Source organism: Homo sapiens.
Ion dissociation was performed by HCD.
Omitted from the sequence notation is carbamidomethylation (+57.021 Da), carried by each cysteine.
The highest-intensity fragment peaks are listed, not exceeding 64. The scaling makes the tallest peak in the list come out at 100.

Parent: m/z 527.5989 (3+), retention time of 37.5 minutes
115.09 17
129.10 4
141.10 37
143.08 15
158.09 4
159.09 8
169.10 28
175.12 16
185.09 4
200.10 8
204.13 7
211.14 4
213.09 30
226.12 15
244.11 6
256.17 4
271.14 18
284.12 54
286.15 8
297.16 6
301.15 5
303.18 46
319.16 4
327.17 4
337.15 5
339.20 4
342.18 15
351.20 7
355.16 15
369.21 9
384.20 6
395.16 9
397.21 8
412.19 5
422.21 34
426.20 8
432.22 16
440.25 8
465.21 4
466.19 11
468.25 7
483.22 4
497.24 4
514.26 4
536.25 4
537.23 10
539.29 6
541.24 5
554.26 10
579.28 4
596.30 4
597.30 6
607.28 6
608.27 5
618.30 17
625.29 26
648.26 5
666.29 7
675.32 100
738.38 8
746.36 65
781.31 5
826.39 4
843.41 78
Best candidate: AAQAPDALPAGWEQR
Est. probability: 0.99
Elemental formula: C69H105N21O22; Share of listed intensity explained: 83%; From protein: NEDD4-like E3 ubiquitin-protein ligase WWP2 (WWP2, O00308); Organism: Homo sapiens; Neutral mass: 1579.775 Da
Marked peaks: 115.09 is a2, 141.10 is internal-AP-28, 143.08 is b2, 158.09 is y1-17, 159.09 is imm(W), 169.10 is internal-AP, 175.12 is y1, 185.09 is internal-PD-28, 200.10 is internal-AQ, 211.14 is internal-LP, 213.09 is internal-PD, 226.12 is internal-PAG, 244.11 is internal-GW, 271.14 is b3, 284.12 is internal-APD, 286.15 is y2-17, 297.16 is internal-QAP, 303.18 is y2, 339.20 is internal-LPAG, 342.18 is b4, 355.16 is internal-APDA, 412.19 is internal-PAGW, 422.21 is y7^2+, 432.22 is y3, 536.25 is b6-18, 537.23 is b6-17, 541.24 is internal-PAGWE, 554.26 is b6, 597.30 is a7, 607.28 is b7-18, 608.27 is b7-17, 618.30 is y4, 625.29 is b7, 675.32 is y5, 738.38 is b8, 746.36 is y6, 826.39 is y7-17, 843.41 is y7